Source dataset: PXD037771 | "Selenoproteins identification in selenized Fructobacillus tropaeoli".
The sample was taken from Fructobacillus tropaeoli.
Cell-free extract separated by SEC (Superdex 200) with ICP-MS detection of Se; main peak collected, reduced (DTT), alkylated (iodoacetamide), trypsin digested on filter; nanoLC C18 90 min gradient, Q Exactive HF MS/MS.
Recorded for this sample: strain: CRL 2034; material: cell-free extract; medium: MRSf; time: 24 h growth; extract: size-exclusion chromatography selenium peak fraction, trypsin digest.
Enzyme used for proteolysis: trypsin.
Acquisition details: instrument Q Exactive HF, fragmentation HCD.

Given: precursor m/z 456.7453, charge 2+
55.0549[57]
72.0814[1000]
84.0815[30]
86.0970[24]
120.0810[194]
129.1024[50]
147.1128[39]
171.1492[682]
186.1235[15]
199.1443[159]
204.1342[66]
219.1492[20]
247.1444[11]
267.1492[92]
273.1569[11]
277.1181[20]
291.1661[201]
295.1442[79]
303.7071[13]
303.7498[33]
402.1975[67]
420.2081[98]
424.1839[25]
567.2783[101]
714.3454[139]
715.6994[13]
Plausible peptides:
* VVFFESGK	confident, 99%
Modified residues: none
Theoretical neutral mass: 911.4753 Da
Share of listed intensity explained: 96%
Cleavages seen: 6 of 7
From protein: ATPase component (GlnQ) (glnQ, A0A3F3HA98)
Observed mass: 911.476 Da
Fragment annotation:
mz,ion
72.0814,V immonium
84.0815,K-NH3 immonium
120.0810,F immonium
129.1024,y1-H2O
147.1128,y1
171.1492,a2
186.1235,y2-H2O
199.1443,b2
204.1342,y2
219.1492,internal VF-CO
247.1444,internal VF
267.1492,internal FF-CO
273.1569,y3-H2O
277.1181,internal FE
291.1661,y3
295.1442,internal FF
402.1975,y4-H2O
420.2081,y4
424.1839,internal FFE
567.2783,y5
714.3454,y6